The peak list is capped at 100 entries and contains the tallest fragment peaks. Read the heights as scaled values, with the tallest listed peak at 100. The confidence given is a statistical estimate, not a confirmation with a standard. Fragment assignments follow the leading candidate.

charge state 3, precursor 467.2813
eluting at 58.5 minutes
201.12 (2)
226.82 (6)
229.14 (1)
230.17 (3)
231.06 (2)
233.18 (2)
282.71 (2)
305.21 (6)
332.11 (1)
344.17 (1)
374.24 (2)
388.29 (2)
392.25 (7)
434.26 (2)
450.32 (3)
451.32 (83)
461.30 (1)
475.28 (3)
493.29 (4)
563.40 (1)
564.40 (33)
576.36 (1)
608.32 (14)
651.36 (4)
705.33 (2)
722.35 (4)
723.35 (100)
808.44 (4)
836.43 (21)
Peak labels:
723.35  b4
451.32  y1
564.40  y2
836.43  b5
608.32  b3
392.25  b1
305.21  intact tag
493.29  b2
808.44  a5
475.28  b2-H2O
705.33  b4-H2O
282.71  y2²⁺
231.06  internal DD
332.11  internal TDD
Match: (tmtpro)-STDDLLK(tmtpro)
Chance of being right: 0.98
Modified residues: a TMTpro tag on the N-terminus and a TMTpro tag on K7; Elemental formula: C49[13C]14H108N10[15N]4O20; Precursor mass error: +0.4 ppm; Backbone bonds with an ion: 6 of 6; Species: Bdellovibrio bacteriovorus; Neutral mass: 1398.822 Da

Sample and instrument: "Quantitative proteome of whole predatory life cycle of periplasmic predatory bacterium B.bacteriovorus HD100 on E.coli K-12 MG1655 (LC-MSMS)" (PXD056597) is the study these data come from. The sample was taken from Bdellovibrio bacteriovorus HD100. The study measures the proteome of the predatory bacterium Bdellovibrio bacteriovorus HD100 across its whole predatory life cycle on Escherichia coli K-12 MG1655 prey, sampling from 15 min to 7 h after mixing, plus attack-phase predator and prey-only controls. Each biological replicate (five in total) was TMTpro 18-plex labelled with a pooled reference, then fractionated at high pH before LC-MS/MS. Sample conditions: strain: HD100 and K-12 MG1655; material: cell pellet; genotype: wild type; medium: Ca/HEPES buffer. The enzyme used for digestion was trypsin. The peptides were measured on Orbitrap Fusion Lumos.